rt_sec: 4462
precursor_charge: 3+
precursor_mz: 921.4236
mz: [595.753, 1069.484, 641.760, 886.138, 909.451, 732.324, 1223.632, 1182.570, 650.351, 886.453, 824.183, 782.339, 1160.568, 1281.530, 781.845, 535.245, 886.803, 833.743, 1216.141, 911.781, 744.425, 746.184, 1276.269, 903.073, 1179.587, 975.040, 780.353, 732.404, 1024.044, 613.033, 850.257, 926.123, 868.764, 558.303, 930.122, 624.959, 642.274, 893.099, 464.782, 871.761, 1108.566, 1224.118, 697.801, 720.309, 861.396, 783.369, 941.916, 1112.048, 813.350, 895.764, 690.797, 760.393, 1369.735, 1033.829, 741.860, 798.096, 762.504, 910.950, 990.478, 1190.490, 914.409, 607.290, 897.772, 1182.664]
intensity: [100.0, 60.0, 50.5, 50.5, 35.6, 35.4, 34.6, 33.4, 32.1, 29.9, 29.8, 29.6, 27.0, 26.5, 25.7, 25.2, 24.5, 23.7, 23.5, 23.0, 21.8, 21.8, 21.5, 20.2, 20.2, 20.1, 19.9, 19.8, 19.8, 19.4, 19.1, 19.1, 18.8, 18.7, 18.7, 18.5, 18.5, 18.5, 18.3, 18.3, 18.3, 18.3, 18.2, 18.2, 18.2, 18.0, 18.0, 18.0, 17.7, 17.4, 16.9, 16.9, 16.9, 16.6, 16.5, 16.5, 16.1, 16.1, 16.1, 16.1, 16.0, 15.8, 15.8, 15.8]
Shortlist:
1. [+57.0215]-LYHC[+57.0215]AAYNC[+57.0215]AISVIC[+57.0215]C[+57.0215]VFNELK (20%)
2. LYH[+57.0215]C[+57.0215]AAYNC[+57.0215]AISVIC[+57.0215]C[+57.0215]VFNELK (15%)
These differ only in where the modification sits.
Observed mass: 2761.249 Da
Fragment matches, taking the likeliest candidate: 650.351: y5, 909.451: y7 +C[+57.0215]V, 1069.484: y8 +C[+57.0215], 535.245: y8^2, 1182.570: y9 +I, 1281.530: b10, 697.801: b11^2 +I, 732.404: y6-NH3, 732.324: b12-H2O^2, 781.845: b13-H2O^2, 782.339: b13-NH3^2

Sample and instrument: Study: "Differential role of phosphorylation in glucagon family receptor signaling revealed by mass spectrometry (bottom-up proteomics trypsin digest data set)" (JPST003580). Species of origin: Homo sapiens. Recorded for this sample: strain: FreeStyle 293-F; material: cells; treatment: biotinylated GCGR agonist; dose: 1 µM; time: 10 min. Enzyme: trypsin.